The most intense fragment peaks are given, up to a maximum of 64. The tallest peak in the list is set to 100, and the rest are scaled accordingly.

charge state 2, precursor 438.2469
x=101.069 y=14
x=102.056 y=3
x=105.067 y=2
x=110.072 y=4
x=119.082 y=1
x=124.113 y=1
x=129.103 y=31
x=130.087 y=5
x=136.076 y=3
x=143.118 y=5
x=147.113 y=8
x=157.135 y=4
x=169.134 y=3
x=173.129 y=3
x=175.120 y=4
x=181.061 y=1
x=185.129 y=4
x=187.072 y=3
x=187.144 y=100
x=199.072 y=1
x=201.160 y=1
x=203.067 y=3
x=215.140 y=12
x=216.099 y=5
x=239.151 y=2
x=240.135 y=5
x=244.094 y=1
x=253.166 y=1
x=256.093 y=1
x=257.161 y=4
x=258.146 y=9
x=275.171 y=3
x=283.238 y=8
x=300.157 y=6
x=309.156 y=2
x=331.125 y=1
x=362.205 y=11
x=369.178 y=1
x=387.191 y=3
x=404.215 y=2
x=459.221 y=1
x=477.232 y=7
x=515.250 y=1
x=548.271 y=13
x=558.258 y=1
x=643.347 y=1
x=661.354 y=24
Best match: TILADSQK
Probability correct: 0.99
Molecular formula: C37H66N10O14; Calculated monoisotopic mass: 874.4760 Da; Explained intensity: 78%; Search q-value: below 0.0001; Protein match: Soluble ligand binding domain-containing protein (HMPREF9195_00262, A0AA87NN48); Observed mass: 874.479 Da; Residues whose order the peaks leave open: T1-I2
Ions assigned: {"y1-H2O+": 129.103, "y1-NH3+": 130.087, "y1+": 147.113, "internal-LA-CO": 157.135, "internal-LA": 185.129, "internal-AD": 187.072, "a2+": 187.144, "internal-DS": 203.067, "b2+": 215.140, "internal-SQ": 216.099, "y2-H2O+": 257.161, "y2-NH3+": 258.146, "y2+": 275.171, "internal-LAD": 300.157, "internal-DSQ": 331.125, "y3+": 362.205, "internal-LADS": 387.191, "y4-H2O+": 459.221, "y4+": 477.232, "y5+": 548.271, "y6-H2O+": 643.347, "y6+": 661.354}

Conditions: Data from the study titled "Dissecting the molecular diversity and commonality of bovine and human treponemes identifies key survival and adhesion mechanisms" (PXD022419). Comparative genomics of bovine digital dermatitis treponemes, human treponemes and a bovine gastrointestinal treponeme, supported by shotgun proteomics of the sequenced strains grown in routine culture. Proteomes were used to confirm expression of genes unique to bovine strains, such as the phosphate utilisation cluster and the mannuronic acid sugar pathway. Sample details: material: cell pellet. Cleavage enzyme: trypsin. Mass spectrometer used: Q Exactive.